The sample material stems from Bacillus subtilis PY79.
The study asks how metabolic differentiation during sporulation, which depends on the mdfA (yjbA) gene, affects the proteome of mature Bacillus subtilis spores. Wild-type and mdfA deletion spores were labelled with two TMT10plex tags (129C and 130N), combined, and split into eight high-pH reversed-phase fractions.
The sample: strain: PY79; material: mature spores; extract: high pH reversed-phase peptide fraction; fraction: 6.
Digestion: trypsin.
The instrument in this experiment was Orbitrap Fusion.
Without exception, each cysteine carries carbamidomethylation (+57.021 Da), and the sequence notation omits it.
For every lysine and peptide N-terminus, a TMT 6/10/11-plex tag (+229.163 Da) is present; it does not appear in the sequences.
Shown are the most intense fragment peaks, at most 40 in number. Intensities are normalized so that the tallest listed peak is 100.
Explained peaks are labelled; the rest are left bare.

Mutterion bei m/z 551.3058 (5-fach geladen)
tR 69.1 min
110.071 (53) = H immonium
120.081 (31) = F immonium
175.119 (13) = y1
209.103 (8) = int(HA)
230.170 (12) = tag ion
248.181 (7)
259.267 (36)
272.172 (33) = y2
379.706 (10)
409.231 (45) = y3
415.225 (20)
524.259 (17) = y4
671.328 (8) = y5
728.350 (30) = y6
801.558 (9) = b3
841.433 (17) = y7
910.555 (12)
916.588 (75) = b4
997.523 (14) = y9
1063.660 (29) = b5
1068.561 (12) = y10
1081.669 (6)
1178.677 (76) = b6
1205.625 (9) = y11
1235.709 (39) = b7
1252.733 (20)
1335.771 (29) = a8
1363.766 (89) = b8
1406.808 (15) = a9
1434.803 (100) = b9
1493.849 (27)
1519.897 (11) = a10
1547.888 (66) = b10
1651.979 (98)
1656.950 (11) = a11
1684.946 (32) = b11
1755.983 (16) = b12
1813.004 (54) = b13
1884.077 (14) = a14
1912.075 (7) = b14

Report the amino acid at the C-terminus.
R, arginine.

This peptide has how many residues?
21 residues.

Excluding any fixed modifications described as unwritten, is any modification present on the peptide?
Yes, it is modified: deamidation on N6.

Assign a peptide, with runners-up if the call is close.
1. KTIDFN(+0.98)GQALHAGVLGFDHPR (98%)

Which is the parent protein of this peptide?
Uncharacterized RNA pseudouridine synthase YlyB (ylyB, Q45480), residues 257 to 277.

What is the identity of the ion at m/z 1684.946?
mz=1684.946; ion=b11; description=the first 11 residues (KTIDFNGQALH), charge 1+

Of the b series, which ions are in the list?
b3, b4, b5, b6, b7, b8, b9, b10, b11, b12, b13 and b14.